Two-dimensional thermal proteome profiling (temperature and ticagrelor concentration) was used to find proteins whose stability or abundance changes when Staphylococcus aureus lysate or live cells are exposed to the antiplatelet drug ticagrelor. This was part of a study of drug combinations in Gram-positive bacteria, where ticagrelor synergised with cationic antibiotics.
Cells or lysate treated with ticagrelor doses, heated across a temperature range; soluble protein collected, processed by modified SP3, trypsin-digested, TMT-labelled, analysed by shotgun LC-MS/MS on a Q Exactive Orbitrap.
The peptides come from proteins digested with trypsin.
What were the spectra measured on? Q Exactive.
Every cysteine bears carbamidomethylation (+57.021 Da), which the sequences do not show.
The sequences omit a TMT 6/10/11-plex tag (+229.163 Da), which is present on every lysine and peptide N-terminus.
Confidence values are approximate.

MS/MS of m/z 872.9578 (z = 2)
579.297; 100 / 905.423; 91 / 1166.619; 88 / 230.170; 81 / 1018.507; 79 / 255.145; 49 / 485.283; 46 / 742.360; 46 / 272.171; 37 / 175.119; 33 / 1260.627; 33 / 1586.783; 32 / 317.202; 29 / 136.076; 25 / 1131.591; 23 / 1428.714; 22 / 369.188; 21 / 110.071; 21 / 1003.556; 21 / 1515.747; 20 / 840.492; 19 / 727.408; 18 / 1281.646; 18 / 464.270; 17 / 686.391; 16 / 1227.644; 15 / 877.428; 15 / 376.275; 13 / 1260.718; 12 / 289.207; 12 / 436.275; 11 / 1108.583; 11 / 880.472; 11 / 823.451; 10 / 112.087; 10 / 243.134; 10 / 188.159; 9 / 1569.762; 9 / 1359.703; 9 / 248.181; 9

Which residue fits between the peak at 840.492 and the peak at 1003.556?
The residue mass of tyrosine (Y) is 163.063, which matches the gap of 163.064.

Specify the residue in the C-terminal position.
Arginine, i.e. R.

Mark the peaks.
175.119 is y(1), 272.171 is y(2), 485.283 is y(4), 727.408 is y(6), 840.492 is y(7), 1003.556 is y(8), 1166.619 is y(9), 1281.646 is y(10), 1428.714 is y(11), 317.202 is b(1), 464.270 is b(2), 579.297 is b(3), 742.360 is b(4), 905.423 is b(5), 1018.507 is b(6), 1131.591 is b(7), 1260.627 is b(8), 1359.703 is b(9), 255.145 is y(2)-NH3, 369.188 is y(3)-NH3, 289.207 is a(1), 436.275 is a(2), 877.428 is a(5), 243.134 is IE internal, 112.087 is Imm-R-NH3, 136.076 is Imm-Y, 230.170 is tag ion

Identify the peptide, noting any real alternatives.
SFDYYIIEVNPR [0.99]

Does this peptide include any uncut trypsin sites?
No missed sites.

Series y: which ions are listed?
y1, y2, y4, y6, y7, y8, y9, y10 and y11.